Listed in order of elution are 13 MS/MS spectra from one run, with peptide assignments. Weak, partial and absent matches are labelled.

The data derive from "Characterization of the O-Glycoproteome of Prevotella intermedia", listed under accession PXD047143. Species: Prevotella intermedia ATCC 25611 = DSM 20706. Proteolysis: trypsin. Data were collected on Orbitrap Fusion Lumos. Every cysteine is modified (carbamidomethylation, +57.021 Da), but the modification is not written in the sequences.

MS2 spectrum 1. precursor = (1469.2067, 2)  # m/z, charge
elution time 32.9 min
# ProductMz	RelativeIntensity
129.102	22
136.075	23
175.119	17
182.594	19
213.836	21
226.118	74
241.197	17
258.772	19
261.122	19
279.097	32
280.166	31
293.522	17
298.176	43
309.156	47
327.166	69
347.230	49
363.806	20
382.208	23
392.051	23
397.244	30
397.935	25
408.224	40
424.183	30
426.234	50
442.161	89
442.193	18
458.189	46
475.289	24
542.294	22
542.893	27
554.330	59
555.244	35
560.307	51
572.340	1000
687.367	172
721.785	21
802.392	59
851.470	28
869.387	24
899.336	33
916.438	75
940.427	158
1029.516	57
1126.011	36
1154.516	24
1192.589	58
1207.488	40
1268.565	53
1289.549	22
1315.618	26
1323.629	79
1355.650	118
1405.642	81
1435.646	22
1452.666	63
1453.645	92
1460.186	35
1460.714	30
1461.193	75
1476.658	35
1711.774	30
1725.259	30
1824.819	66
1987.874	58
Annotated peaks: 175.119 y1 +R | 869.387 y7 | 940.427 y8 +A | 1154.516 y10 +VD | 1268.565 y11 +N | 1405.642 y12 +H | 1476.658 y13 +A | 1824.819 y17 | 1987.874 y18 +Y | 1323.629 y24²⁺ | 851.470 b7 | 1460.186 p-H2O²⁺ | 1460.714 p-NH3²⁺ | 136.075 imm(Y)
Rank 1: KYPTVVYVYGGPHAHNVDASWNYGSR
Conf.: fairly high
Precursor mass error: -0.2 ppm; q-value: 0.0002; Order taken from the database: K1-Y2, P3-Y7, G10-H13, V17-D18, S20-S25

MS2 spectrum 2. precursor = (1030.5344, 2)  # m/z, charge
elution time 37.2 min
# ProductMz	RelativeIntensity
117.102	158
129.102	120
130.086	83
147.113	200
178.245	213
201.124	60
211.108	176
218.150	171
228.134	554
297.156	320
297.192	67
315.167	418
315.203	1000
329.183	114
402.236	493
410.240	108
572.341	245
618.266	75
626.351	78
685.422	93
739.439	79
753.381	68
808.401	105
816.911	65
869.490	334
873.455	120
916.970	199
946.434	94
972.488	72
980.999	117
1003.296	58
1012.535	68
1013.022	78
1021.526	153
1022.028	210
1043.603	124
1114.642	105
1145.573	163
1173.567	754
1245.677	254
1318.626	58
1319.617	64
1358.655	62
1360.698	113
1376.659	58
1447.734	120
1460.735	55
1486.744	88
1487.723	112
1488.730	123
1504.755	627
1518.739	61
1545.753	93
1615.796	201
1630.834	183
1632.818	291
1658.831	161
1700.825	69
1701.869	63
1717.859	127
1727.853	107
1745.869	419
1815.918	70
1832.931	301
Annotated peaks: 147.113 y1 +K | 218.150 y2 +A | 315.203 y3 +P | 402.236 y4 +S | 572.341 y6 +GL | 685.422 y7 +L | 1043.603 y9 +RW[Oxidation] | 1114.642 y10 +A | 1245.677 y11 +M | 1360.698 y12 +D | 1447.734 y13 +S | 1504.755 y14 +G | 1632.818 y15 +Q | 816.911 y15²⁺ | 873.455 y16²⁺ +L | 1832.931 y17 +S | 916.970 y17²⁺ | 980.999 y18²⁺ +Q | 228.134 b2 +VQ | 315.167 b3 +S | 946.434 b9 | 1173.567 b11 +AR | 1488.730 b13 +W[Oxidation]L | 1545.753 b14 +G | 1658.831 b15 +L | 1745.869 b16 +S | 129.102 y1-H2O | 130.086 y1-NH3 | 201.124 y2-NH3 | 297.192 y3-H2O | 869.490 y8-H2O | 1486.744 y14-H2O | 1487.723 y14-NH3 | 1615.796 y15-NH3 | 808.401 y15-NH3²⁺ | 1815.918 y17-NH3 | 972.488 y18-NH3²⁺ | 211.108 b2-NH3 | 297.156 b3-H2O | 410.240 b4-H2O | 1727.853 b16-H2O | 1145.573 a11 | 1460.735 a13 | 1630.834 a15 | 1717.859 a16 | 1021.526 p-H2O²⁺ | 1022.028 p-NH3²⁺ | 329.183 internal QSL
Rank 1: VQSLQGSDMARW[Oxidation]LGLSPAK
Conf.: medium
Alternative assignments: VQSLQGSDM[Oxidation]ARWLGLSPAK (very low)
Positional isomers that this scan does not fully resolve.

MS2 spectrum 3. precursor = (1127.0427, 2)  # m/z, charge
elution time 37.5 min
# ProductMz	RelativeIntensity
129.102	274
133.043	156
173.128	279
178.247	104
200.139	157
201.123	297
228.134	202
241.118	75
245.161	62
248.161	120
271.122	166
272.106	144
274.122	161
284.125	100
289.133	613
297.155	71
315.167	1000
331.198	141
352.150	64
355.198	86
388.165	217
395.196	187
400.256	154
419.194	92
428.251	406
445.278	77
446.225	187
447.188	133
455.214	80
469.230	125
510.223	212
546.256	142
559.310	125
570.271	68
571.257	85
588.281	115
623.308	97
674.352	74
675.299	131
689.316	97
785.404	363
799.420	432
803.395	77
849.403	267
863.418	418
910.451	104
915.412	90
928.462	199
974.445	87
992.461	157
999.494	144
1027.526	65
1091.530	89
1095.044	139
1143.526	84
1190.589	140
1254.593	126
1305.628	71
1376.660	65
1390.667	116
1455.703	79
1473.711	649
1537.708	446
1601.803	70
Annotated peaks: 248.161 y2 +TK | 1537.708 y13 | 201.123 b2 +TV | 315.167 b3 +N | 428.251 b4 +L | 588.281 b5 +C | 129.102 y1-H2O | 297.155 b3-H2O | 570.271 b5-H2O | 571.257 b5-NH3 | 173.128 a2 | 400.256 a4 | 388.165 internal NLC | 455.214 internal VEPE | 469.230 internal EPEI | 133.043 imm(C(cam))
Rank 1: TVNLCKPTDYVEPEIDMTK
Conf.: fairly high
Precursor mass error: +0.2 ppm; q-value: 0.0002; Order taken from the database: T1-V2, P7-M17, T18-K19

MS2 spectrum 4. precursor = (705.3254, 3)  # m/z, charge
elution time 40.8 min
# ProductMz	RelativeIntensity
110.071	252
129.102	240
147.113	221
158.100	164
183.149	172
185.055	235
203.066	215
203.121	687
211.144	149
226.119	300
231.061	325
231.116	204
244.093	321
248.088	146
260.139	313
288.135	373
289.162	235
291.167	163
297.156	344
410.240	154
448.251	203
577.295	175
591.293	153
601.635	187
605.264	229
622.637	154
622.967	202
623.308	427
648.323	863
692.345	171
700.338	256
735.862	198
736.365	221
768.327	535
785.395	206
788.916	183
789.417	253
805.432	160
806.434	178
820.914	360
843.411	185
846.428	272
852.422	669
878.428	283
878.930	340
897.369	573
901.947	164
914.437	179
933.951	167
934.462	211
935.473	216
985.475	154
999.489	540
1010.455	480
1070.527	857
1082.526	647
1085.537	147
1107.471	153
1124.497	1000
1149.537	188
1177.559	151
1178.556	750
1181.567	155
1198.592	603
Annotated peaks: 147.113 y1 +K | 291.167 y3 +GS | 1149.537 y10 | 700.338 y12²⁺ +HL | 735.862 y13²⁺ +A | 820.914 y15²⁺ +GL | 878.428 y16²⁺ +D | 231.061 b2 +DD | 129.102 y1-H2O | 843.411 y8-CH4SO | 1085.537 y10-CH4SO | 788.916 y15-CH4SO²⁺ | 846.428 y16-CH4SO²⁺ | 933.951 y17-NH3²⁺ | 203.066 a2 | 110.071 imm(H) | 736.365 y13²⁺ 13C | 789.417 y15-CH4SO²⁺ 13C | 878.930 y16²⁺ 13C
Rank 1: DDQDGLAHLLEHM[Oxidation]AFNGSK
Conf.: high
Precursor mass error: +0.4 ppm; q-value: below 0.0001; Order taken from the database: G5-L6, H8-L9, L10-N16, G17-S18
Looks chimeric with: LPQAFFQEVSSR/2 at m/z 704.86, with 211.144 b2 | 410.240 b4 | 448.251 y4 | 577.295 y5 | 852.422 y7 | 999.489 y8 | 1070.527 y9 | 1198.592 y10

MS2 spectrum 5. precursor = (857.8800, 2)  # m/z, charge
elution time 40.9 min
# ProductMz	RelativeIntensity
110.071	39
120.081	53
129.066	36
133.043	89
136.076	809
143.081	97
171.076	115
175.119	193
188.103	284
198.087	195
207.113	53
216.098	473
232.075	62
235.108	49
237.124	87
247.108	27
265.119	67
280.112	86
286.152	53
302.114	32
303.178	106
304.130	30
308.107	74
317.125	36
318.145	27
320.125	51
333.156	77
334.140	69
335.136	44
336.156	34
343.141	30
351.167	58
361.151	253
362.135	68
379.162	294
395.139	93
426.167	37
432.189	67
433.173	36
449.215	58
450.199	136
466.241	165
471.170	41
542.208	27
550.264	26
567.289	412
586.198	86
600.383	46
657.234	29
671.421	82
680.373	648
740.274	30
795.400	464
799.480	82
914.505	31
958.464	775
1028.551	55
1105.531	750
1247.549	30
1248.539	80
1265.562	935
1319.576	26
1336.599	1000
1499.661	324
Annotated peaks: 175.119 y1 +R | 303.178 y2 +Q | 466.241 y3 +Y | 567.289 y4 +T | 680.373 y5 +I | 795.400 y6 +D | 958.464 y7 +Y | 1105.531 y8 +F | 1265.562 y9 +C | 1336.599 y10 +A | 1499.661 y11 +Y | 216.098 b2 +NT | 379.162 b3 +Y | 450.199 b4 +A | 286.152 y2-NH3 | 449.215 y3-NH3 | 550.264 y4-NH3 | 1247.549 y9-H2O | 1248.539 y9-NH3 | 1319.576 y10-NH3 | 198.087 b2-H2O | 361.151 b3-H2O | 362.135 b3-NH3 | 432.189 b4-H2O | 433.173 b4-NH3 | 740.274 b6-NH3 | 188.103 a2 | 351.167 a3 | 207.113 internal YA-CO | 232.075 internal AC | 235.108 internal YA | 237.124 internal TY-CO | 247.108 internal TY-H2O | 265.119 internal TY | 280.112 internal CF-CO | 308.107 internal CF | 318.145 internal TYA-H2O | 336.156 internal TYA | 395.139 internal YAC | 426.167 internal FYD | 471.170 internal CFY | 542.208 internal YACF | 586.198 internal CFYD | 120.081 imm(F) | 133.043 imm(C(cam)) | 136.076 imm(Y)
Rank 1: NTYACFYDITYQR
Conf.: high
Precursor mass error: -0.2 ppm; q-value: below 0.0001; Order taken from the database: N1-T2

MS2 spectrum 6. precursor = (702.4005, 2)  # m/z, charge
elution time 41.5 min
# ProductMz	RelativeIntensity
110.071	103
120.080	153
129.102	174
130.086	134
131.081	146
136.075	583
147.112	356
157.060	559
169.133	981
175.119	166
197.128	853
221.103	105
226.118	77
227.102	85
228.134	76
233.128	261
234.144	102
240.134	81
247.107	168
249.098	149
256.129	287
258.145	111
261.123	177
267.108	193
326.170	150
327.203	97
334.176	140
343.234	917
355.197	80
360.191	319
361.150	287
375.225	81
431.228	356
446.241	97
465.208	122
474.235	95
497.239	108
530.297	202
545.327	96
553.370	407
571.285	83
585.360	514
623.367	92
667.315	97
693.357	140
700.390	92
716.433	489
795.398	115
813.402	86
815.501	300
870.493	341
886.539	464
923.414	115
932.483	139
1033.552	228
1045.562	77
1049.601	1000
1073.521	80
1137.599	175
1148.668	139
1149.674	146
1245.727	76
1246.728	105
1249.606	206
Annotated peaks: 147.112 y1 +K | 343.234 y3 +PV | 553.370 y5 +PI | 716.433 y6 +Y | 815.501 y7 +V | 886.539 y8 +A | 1049.601 y9 +Y | 1148.668 y10 +V | 1245.727 y11 +P | 623.367 y11²⁺ | 256.129 b3 +SAP | 355.197 b4 +V | 129.102 y1-H2O | 130.086 y1-NH3 | 571.285 b6-H2O | 131.081 a2 | 228.134 a3 | 327.203 a4 | 334.176 internal VYA | 360.191 internal PVY | 431.228 internal APVY | 497.239 internal YAVY | 530.297 internal PVYAV | 693.357 internal PVYAVY | 136.075 imm(Y) | 1149.674 y10 13C | 1246.728 y11 13C
Rank 1: SAPVYAVYPIPVK
Conf.: high
Precursor mass error: +0.3 ppm; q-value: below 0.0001; Order taken from the database: S1-A2, P9-I10, P11-V12

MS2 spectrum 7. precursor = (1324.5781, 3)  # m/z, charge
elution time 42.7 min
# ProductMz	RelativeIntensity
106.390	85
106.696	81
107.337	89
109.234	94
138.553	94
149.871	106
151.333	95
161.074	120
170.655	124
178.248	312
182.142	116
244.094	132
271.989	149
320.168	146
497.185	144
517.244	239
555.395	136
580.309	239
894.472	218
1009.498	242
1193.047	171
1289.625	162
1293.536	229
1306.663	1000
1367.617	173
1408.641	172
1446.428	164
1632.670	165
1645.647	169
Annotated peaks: 580.309 y5 | 894.472 y8 +LSN | 1009.498 y9 +D | 1306.663 y12 +PSI | 1289.625 y12-NH3
Rank 1: GM[Oxidation]ENLNTSEVTNM[Oxidation]SHMFNHCDALPSIDLSNFNTAK
Conf.: very low
Alternative assignments: GM[Oxidation]ENLNTSEVTNMSHM[Oxidation]FNHCDALPSIDLSNFNTAK (very low); GMENLNTSEVTNM[Oxidation]SHM[Oxidation]FNHCDALPSIDLSNFNTAK (very low)
Positional isomers that this scan does not fully resolve.

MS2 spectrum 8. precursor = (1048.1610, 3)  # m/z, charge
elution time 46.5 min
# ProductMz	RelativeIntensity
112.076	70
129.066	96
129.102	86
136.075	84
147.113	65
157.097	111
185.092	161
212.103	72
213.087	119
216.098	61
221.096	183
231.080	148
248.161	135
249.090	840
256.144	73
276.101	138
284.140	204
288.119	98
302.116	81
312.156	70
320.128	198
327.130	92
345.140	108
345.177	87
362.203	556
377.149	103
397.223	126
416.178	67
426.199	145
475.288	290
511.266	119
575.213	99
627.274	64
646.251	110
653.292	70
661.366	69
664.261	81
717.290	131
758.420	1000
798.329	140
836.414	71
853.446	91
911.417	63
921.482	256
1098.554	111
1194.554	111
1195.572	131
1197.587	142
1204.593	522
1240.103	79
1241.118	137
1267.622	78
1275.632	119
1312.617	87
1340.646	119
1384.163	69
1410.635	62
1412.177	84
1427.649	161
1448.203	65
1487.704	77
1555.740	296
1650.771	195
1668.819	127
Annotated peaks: 147.113 y1 +K | 248.161 y2 +T | 362.203 y3 +N | 475.288 y4 +I | 661.366 y5 +W | 758.420 y6 +P | 921.482 y7 +Y | 1197.587 y9 +FE | 1312.617 y10 +D | 1427.649 y11 +D | 1555.740 y12 +K | 1668.819 y13 +I | 1098.554 y18²⁺ | 1204.593 y20²⁺ +PD | 1240.103 y21²⁺ +A | 1275.632 y22²⁺ +A | 1412.177 y25²⁺ +GSE | 249.090 b2 +M[Oxidation]T | 320.128 b3 +A | 377.149 b4 +G | 664.261 b7 +SEA | 129.102 y1-H2O | 345.177 y3-NH3 | 185.092 b2-CH4SO | 231.080 b2-H2O | 302.116 b3-H2O | 575.213 b6-H2O | 646.251 b7-H2O | 717.290 b8-H2O | 221.096 a2 | 129.066 internal AG | 213.087 internal PD | 216.098 internal NT | 256.144 internal PW-CO | 284.140 internal PW | 288.119 internal SEA | 312.156 internal PDV | 345.140 internal AGSE | 397.223 internal PWI | 426.199 internal PDVN | 511.266 internal PWIN | 627.274 internal PDVNNS | 136.075 imm(Y)
Rank 1: M[Oxidation]TAGSEAAPDVNNSLIKDDFEYPWINTK
Conf.: high
Precursor mass error: +0.3 ppm; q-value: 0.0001; Order taken from the database: M1-T2, S5-E6, P9-D10, V11-L15, F20-E21

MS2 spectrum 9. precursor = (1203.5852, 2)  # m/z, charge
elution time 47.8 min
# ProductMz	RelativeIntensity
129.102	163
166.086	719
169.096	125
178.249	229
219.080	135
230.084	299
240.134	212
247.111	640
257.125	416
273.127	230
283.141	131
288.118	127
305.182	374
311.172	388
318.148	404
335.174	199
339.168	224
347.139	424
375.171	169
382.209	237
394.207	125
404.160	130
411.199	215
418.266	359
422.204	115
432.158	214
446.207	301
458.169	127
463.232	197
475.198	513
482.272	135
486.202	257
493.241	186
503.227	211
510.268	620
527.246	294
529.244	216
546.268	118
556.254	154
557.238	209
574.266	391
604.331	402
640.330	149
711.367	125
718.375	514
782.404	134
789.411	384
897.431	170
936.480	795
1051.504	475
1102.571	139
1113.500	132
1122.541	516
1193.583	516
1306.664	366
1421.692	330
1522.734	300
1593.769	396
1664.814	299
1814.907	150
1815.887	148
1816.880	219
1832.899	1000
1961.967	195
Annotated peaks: 305.182 y3 +TGK | 418.266 y4 +L | 604.331 y6 +GE | 718.375 y7 +N | 789.411 y8 +A | 936.480 y9 +F | 1051.504 y10 +D | 1122.541 y11 +A | 1193.583 y12 +A | 1306.664 y13 +L | 1421.692 y14 +D | 1522.734 y15 +T | 1593.769 y16 +A | 1664.814 y17 +A | 1832.899 y19 +PA | 247.111 b2 +VM[Oxidation] | 318.148 b3 +A | 446.207 b4 +Q | 503.227 b5 +G | 574.266 b6 +A | 129.102 y1-H2O | 1814.907 y19-H2O | 1815.887 y19-NH3 | 382.209 b4-CH4SO | 486.202 b5-NH3 | 510.268 b6-CH4SO | 556.254 b6-H2O | 557.238 b6-NH3 | 546.268 a6 | 169.096 internal AP | 219.080 internal M[Oxidation]A | 240.134 internal APA | 257.125 internal AQG | 288.118 internal ATD | 311.172 internal APAA | 347.139 internal M[Oxidation]AQ | 404.160 internal M[Oxidation]AQG | 527.246 internal PAAATD | 1816.880 y19-NH3 13C
Rank 1: VM[Oxidation]AQGAPAAATDLAADFANGELTGK
Conf.: high
Precursor mass error: +1.1 ppm; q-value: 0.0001; Order taken from the database: V1-M2, P7-A8, G20-E21, T23-K25

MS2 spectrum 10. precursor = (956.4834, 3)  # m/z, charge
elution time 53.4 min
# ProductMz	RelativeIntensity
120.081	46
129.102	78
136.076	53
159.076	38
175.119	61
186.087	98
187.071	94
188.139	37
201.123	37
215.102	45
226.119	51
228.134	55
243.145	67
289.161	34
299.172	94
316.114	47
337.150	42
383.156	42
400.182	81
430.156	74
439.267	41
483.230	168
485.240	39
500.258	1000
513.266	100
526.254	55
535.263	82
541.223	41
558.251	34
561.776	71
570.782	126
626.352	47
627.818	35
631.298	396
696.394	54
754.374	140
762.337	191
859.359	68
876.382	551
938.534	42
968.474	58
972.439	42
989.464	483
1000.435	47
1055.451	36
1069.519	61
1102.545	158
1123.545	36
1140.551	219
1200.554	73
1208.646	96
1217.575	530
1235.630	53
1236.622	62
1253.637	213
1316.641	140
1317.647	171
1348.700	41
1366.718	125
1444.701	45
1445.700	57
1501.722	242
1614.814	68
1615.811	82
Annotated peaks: 175.119 y1 +R | 289.161 y2 +N | 500.258 y4 +PN | 631.298 y5 +M | 762.337 y6 +M | 876.382 y7 +N | 989.464 y8 +L | 1102.545 y9 +I | 1217.575 y10 +D | 1316.641 y11 +V | 1444.701 y12 +Q | 1501.722 y13 +G | 1614.814 y14 +L | 187.071 b2 +DA | 316.114 b3 +E | 430.156 b4 +N | 558.251 b5 +K | 1069.519 b10 | 535.263 b10²⁺ | 1140.551 b11 +A | 570.782 b11²⁺ | 1253.637 b12 +I | 1366.718 b13 +L | 483.230 y4-NH3 | 859.359 y7-NH3 | 972.439 y8-NH3 | 1200.554 y10-NH3 | 541.223 b5-NH3 | 526.254 b10-H2O²⁺ | 561.776 b11-H2O²⁺ | 1235.630 b12-H2O | 1348.700 b13-H2O | 159.076 a2 | 186.087 internal GQ | 215.102 internal VD | 228.134 internal QV | 243.145 internal NK | 299.172 internal LGQ | 400.182 internal GQVD | 1317.647 y11 13C | 1445.700 y12 13C | 1615.811 y14 13C
Rank 1: DAENKP[Oxidation]VEGIAILGQVDILNMMPNNR
Conf.: high
Precursor mass error: -1.2 ppm; Order taken from the database: D1-A2, P6-I10, P23-N24

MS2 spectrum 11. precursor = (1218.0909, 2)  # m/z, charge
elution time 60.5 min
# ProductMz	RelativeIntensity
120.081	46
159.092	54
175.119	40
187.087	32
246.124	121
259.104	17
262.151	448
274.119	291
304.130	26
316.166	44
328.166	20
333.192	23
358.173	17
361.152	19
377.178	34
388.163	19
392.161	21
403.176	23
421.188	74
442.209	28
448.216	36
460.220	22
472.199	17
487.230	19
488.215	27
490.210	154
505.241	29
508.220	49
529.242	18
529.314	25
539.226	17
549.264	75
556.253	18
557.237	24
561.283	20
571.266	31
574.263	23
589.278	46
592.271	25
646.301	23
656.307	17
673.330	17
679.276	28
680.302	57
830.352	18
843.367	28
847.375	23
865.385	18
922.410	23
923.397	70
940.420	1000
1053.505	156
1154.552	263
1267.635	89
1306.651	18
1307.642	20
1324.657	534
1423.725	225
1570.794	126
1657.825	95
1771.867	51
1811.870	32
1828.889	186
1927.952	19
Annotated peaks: 175.119 y1 +R | 262.151 y2 +S | 377.178 y3 +D | 448.216 y4 +A | 549.264 y5 +T | 680.302 y6 +M | 843.367 y7 +Y | 940.420 y8 +P | 1053.505 y9 +I | 1154.552 y10 +T | 1267.635 y11 +L | 1324.657 y12 +G | 1423.725 y13 +V | 1570.794 y14 +F | 1657.825 y15 +S | 1771.867 y16 +N | 1828.889 y17 +G | 1927.952 y18 +V | 274.119 b2 +SW | 421.188 b3 +F | 508.220 b4 +S | 865.385 b8 | 922.410 y8-H2O | 923.397 y8-NH3 | 1306.651 y12-H2O | 1307.642 y12-NH3 | 1811.870 y17-NH3 | 403.176 b3-H2O | 490.210 b4-H2O | 589.278 b5-H2O | 646.301 b6-H2O | 847.375 b8-H2O | 246.124 a2 | 259.104 internal GNS | 358.173 internal SVGN | 679.276 internal PYMTAD | 120.081 imm(F) | 159.092 imm(W)
Rank 1: SWFSVGNSFVGLTIPYMTADSR
Conf.: high
Precursor mass error: +1.9 ppm; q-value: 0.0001; Order taken from the database: S1-W2

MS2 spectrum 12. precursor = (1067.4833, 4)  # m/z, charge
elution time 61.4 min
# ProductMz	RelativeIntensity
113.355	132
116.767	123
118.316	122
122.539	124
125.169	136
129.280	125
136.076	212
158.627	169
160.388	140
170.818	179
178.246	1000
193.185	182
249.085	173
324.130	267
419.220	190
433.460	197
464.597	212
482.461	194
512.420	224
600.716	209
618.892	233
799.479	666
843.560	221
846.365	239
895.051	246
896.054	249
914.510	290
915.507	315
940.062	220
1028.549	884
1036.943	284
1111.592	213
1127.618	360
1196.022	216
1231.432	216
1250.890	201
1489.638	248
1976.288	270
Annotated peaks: 799.479 y8 | 914.510 y9 +D | 1028.549 y10 +N | 1127.618 y11 +V | 324.130 b3 +GEH | 895.051 b21³⁺ | 136.076 imm(Y) | 915.507 y9 13C
Rank 1: GEHMNHQFYDNEQDKIHQHFFMYYVNDGAANVLVR
Conf.: low

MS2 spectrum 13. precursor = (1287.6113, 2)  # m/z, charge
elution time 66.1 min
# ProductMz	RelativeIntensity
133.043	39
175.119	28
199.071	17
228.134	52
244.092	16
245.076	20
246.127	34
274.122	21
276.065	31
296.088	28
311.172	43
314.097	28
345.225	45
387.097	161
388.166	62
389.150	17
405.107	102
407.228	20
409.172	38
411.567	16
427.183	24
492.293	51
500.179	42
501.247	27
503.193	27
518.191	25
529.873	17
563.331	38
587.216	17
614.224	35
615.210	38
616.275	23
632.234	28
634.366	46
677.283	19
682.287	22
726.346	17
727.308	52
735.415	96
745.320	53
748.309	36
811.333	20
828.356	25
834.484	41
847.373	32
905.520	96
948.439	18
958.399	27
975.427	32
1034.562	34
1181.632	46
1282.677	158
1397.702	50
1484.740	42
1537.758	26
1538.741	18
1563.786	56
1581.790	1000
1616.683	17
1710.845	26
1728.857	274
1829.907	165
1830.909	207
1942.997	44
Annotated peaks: 175.119 y1 +R | 345.225 y3 +GI | 492.293 y4 +F | 563.331 y5 +A | 634.366 y6 +A | 735.415 y7 +T | 834.484 y8 +V | 905.520 y9 +A | 1034.562 y10 +E | 1181.632 y11 +F | 1282.677 y12 +T | 1397.702 y13 +D | 1484.740 y14 +S | 1581.790 y15 +P | 1728.857 y16 +F | 1829.907 y17 +T | 1942.997 y18 +L | 245.076 b2 +ED | 405.107 b3 +C | 518.191 b4 +L | 632.234 b5 +N | 745.320 b6 +L | 1563.786 y15-H2O | 1710.845 y16-H2O | 387.097 b3-H2O | 500.179 b4-H2O | 614.224 b5-H2O | 615.210 b5-NH3 | 727.308 b6-H2O | 828.356 b7-H2O | 975.427 b8-H2O | 228.134 internal LN | 246.127 internal CL-CO | 274.122 internal CL | 276.065 internal DC | 388.166 internal CLN | 389.150 internal DCL | 501.247 internal CLNL | 503.193 internal DCLN | 677.283 internal PSDTFE | 133.043 imm(C(cam)) | 1830.909 y17 13C
Rank 1: EDCLNLTFPSDTFEAVTAAFGIR
Conf.: high
Precursor mass error: -1.1 ppm; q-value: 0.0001; Order taken from the database: E1-D2, G21-I22